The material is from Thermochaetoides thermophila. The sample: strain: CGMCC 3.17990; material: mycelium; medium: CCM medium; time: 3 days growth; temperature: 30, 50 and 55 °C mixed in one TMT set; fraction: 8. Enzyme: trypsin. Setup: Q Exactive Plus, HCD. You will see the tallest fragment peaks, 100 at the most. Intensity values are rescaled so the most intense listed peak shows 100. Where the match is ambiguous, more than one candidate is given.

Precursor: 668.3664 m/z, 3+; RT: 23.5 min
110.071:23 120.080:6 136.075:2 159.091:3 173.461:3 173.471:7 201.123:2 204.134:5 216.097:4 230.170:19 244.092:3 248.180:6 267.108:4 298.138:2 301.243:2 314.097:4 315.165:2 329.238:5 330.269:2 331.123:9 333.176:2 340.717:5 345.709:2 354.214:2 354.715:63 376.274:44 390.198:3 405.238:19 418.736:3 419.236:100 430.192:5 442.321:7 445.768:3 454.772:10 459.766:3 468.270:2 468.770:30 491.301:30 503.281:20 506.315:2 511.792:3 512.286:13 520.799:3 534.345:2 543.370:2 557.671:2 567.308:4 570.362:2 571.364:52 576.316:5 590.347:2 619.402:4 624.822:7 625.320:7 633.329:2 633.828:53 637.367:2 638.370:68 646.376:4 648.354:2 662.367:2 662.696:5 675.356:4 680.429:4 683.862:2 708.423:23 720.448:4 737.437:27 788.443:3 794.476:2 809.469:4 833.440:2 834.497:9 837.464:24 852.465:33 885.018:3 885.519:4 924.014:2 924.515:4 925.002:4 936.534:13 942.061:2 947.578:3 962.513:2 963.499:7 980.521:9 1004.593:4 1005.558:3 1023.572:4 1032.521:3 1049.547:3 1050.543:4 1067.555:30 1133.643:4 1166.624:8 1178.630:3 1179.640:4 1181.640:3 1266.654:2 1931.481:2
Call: (tmt)-VLEHEVSQDVFDK(tmt)
Est. probability: 99%
Molecular formula: C84[13C]8H145N19[15N]2O28
Calculated mass: 2002.0777 Da
Precursor mass error: -0.2 ppm
Matched intensity: 81%
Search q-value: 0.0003
From protein: Ste24 endopeptidase (CTHT_0065460, G0SG88)
Species: Chaetomium thermophilum
Neutral mass: 2002.077 Da
What each peak is: 110.071 = H immonium, 120.080 = F immonium, 216.097 = int. SQ, 230.170 = intact tag, 244.092 = int. QD, 267.108 = int. EH, 301.243 = a1, 315.165 = int. VSQ, 329.238 = b1, 331.123 = int. SQD, 345.709 = b4-H2O^2+, 354.715 = b4^2+, 376.274 = y1, 419.236 = b5^2+, 430.192 = int. VSQD, 442.321 = b2, 459.766 = b6-H2O^2+, 468.770 = b6^2+, 491.301 = y2, 503.281 = b7-H2O^2+, 512.286 = b7^2+, 543.370 = a3, 567.308 = b8-H2O^2+, 571.364 = b3, 576.316 = b8^2+, 624.822 = b9-H2O^2+, 625.320 = b9-NH3^2+, 633.828 = b9^2+, 638.370 = y3, 662.367 = precursor-H2O^3+, 662.696 = precursor-NH3^3+, 680.429 = a4, 708.423 = b4, 737.437 = y4, 809.469 = a5, 837.464 = b5, 852.465 = y5, 936.534 = b6, 962.513 = y6-H2O, 963.499 = y6-NH3, 980.521 = y6, 1005.558 = b7-H2O, 1023.572 = b7, 1049.547 = y7-H2O, 1067.555 = y7, 1166.624 = y8, 1266.654 = b9